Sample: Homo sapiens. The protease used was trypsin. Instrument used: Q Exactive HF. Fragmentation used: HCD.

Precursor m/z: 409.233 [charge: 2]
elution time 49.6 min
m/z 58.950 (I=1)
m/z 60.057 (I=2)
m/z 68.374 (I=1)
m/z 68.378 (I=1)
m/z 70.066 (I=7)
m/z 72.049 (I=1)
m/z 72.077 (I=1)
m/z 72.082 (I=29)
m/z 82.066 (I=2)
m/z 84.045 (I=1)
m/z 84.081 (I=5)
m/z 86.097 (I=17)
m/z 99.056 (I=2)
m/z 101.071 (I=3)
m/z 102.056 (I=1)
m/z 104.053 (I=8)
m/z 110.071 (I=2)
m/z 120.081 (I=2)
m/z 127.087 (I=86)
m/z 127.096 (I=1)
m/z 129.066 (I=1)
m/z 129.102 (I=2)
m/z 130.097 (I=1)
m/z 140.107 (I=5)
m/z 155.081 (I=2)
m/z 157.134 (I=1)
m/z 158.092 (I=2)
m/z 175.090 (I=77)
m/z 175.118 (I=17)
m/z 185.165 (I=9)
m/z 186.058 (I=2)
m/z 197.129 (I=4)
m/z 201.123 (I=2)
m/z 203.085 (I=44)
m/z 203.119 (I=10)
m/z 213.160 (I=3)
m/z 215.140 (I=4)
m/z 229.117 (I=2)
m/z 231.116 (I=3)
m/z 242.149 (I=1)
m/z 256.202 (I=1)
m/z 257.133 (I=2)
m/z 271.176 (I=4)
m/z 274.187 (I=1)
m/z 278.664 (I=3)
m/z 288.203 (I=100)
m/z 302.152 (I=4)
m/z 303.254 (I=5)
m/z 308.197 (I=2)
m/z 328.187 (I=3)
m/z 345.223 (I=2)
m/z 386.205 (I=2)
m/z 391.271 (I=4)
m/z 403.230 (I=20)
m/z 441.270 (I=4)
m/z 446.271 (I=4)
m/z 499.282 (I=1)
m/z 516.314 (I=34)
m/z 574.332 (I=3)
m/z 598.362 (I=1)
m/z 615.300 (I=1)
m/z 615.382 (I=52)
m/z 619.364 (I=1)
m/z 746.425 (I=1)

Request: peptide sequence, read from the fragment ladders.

The precursor m/z of 409.233 at charge 2+ translates to a neutral mass of 816.451 Da.

Beginning at water plus a proton (19.018), read the y ions from the C-terminus:
y1 175.118: +156.100 = R
y2 288.203: +113.085 = L/I
y3 403.230: +115.027 = D
y4 516.314: +113.084 = L/I
y5 615.382: +99.068 = V
y6 746.425: +131.043 = M
Gap between the last y ion and the whole peptide (MH+): 71.03 = A

For the b series, read from the N-terminus and start from a proton (1.007):
b2 203.085: +202.078 = maybe A + M, or C + V, or D + S, or T + T; order not shown
b3 302.152: +99.067 = V

The matching sequence is AMVLDLR, which has a calculated mass of 816.453 Da. The mass differences alone cannot distinguish L from I.

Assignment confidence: very high
Peak assignments:
m/z 175.12: y1
m/z 288.20: y2
m/z 403.23: y3
m/z 516.31: y4
m/z 615.38: y5
m/z 308.20: y5 2+
m/z 746.43: y6
m/z 203.09: b2
m/z 302.15: b3
m/z 158.09: y1-NH3
m/z 271.18: y2-NH3
m/z 386.21: y3-NH3
m/z 499.28: y4-NH3
m/z 598.36: y5-NH3
m/z 175.09: a2
m/z 185.17: int(VL-CO)
m/z 201.12: int(LD-CO)
m/z 203.12: int(MV-CO)
m/z 213.16: int(VL)
m/z 229.12: int(LD)
m/z 231.12: int(MV)
m/z 328.19: int(VLD)
m/z 441.27: int(VLDL)
m/z 72.08: immonium V
m/z 86.10: immonium L/I
m/z 104.05: immonium M